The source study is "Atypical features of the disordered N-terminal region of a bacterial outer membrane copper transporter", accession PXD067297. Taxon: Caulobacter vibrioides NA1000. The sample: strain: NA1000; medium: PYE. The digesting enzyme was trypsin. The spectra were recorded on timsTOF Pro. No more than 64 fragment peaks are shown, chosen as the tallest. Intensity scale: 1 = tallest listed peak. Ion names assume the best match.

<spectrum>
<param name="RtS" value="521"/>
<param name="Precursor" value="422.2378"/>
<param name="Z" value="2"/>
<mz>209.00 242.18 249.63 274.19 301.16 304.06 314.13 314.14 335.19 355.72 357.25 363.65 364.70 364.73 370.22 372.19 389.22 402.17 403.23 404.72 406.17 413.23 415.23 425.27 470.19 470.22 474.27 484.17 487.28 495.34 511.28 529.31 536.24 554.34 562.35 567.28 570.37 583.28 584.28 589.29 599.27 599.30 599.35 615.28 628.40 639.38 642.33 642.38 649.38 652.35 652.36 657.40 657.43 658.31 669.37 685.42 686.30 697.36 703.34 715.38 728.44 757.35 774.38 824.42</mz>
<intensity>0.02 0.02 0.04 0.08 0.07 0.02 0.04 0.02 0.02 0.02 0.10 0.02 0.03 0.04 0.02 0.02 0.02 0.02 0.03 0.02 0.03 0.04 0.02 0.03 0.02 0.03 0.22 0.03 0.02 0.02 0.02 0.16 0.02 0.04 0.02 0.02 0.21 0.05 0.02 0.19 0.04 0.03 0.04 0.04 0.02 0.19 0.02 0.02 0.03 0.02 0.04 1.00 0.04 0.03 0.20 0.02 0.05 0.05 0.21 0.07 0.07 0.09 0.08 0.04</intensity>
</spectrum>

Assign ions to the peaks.
internal SGR	301.16
y7-H2O(2+)	355.72
y3	357.25
y7(2+)	364.73
prec-H2O(2+)	413.23
b5-NH3	470.19
y4-H2O	495.34
y5	570.37
b6	584.28
y6	657.40
a7	669.37
b7	697.36
y7	728.44

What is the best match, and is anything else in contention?
DASGRPLK 99%

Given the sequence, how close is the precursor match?
The error is 0.0 ppm, given a calculated m/z of 422.2378.

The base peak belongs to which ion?
Peak at m/z 657.40, assigned y6: the last 6 residues (SGRPLK), charge 1+.

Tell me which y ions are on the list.
y3, y5, y6 and y7.

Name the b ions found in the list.
b6 and b7.